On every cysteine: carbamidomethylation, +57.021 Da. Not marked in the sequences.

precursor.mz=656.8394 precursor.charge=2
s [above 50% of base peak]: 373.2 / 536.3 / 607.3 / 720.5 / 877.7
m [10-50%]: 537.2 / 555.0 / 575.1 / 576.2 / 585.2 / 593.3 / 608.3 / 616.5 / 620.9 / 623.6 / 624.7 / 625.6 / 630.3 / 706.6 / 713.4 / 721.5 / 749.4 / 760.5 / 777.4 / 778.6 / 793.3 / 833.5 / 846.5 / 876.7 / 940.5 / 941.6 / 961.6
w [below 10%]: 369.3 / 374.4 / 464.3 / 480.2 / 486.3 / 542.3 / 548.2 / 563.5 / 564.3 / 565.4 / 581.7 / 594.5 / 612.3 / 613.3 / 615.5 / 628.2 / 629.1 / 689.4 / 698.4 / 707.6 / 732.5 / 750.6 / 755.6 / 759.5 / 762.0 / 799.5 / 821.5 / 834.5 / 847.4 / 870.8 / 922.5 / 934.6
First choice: FGM(ox)QLLAYPTR
Reliability: high, 99%
Modifications: oxidation on M3 | Molecular formula: C60H93N15O16S | Calculated mass: 1311.6645 Da | Precursor mass error: -0.2 ppm | Matched intensity: 59% | Cleavages seen: 7 of 10 | Precursor neutral mass: 1311.664 Da
What each peak is: 373.2 -> y3, 536.3 -> y4, 607.3 -> y5, 720.5 -> y6, 833.5 -> y7, 961.6 -> y8, 555.0 -> y9++, 480.2 -> b4, 593.3 -> b5, 777.4 -> b7, 940.5 -> b8, 576.2 -> b5-NH3, 689.4 -> b6-NH3, 759.5 -> b7-H2O, 922.5 -> b8-H2O, 374.4 -> y3 13C, 537.2 -> y4 13C, 608.3 -> y5 13C, 721.5 -> y6 13C, 778.6 -> b7 13C, 834.5 -> y7 13C, 941.6 -> b8 13C

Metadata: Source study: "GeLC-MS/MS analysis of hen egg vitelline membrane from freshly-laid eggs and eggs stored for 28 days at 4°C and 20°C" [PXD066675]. The biological material was derived from Gallus gallus. The study asks how the proteome of the hen egg vitelline membrane changes during 28 days of egg storage at 4 °C and at 20 °C. Membranes from freshly laid eggs and from stored eggs were pooled (six pools of four eggs per condition) and analysed by label-free GeLC-MS/MS in technical triplicate. Sample details: strain: Lohmann Tradition laying hens; material: egg vitelline membrane; time: 28 days storage; treatment: storage at 4 °C. Peptides were produced with trypsin as the protease. The instrument in this experiment was LTQ Orbitrap Velos. Expect fragment mass errors of up to 0.5 m/z.